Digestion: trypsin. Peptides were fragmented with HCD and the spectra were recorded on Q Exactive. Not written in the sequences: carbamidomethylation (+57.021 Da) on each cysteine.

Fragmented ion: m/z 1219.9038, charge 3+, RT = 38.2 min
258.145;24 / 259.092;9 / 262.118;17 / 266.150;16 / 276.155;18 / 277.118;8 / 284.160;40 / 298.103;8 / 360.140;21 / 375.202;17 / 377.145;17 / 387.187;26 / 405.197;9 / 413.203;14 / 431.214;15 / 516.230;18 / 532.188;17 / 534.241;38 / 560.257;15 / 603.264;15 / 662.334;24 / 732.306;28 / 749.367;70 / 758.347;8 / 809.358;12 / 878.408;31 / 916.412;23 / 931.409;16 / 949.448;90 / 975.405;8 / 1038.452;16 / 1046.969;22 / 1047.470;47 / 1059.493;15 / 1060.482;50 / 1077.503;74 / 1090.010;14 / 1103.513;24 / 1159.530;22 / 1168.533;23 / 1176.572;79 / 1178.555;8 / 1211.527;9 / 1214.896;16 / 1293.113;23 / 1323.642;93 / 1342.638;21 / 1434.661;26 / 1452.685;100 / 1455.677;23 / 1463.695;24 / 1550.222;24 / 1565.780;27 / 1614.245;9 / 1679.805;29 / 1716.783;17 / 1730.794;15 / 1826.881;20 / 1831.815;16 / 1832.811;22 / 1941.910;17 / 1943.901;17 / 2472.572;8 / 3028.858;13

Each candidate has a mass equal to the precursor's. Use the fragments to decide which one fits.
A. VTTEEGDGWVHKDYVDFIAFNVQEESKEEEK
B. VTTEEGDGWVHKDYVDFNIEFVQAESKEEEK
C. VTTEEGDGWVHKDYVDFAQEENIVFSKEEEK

Option B.

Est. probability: 99%
Identified fragments: y2-H2O (258.145) | internal EE (259.092) | internal FN (262.118) | y2 (276.155) | internal EF (277.118) | b3-H2O (284.160) | internal TEE (360.140) | internal FNI (375.202) | internal DFN (377.145) | y3-H2O (387.187) | y3 (405.197) | b4-H2O (413.203) | b4 (431.214) | y4-H2O (516.230) | y4 (534.241) | b5 (560.257) | y5 (662.334) | b7 (732.306) | y6 (749.367) | b14++ (809.358) | y7 (878.408) | b16++ (916.412) | y8 (949.448) | b9 (975.405) | b18-NH3++ (1038.452) | b18++ (1046.969) | b18++ iso1 (1047.470) | y9-H2O (1059.493) | y9-NH3 (1060.482) | y9 (1077.503) | b19++ (1103.513) | y10 (1176.572) | b11 (1211.527) | y11 (1323.642) | y12-H2O (1434.661) | y12 (1452.685) | y24++ (1463.695) | y13 (1565.780) | y27++ (1614.245) | y14 (1679.805) | b15 (1716.783) | y15 (1826.881) | b16 (1831.815) | b16 iso1 (1832.811) | y16 (1941.910)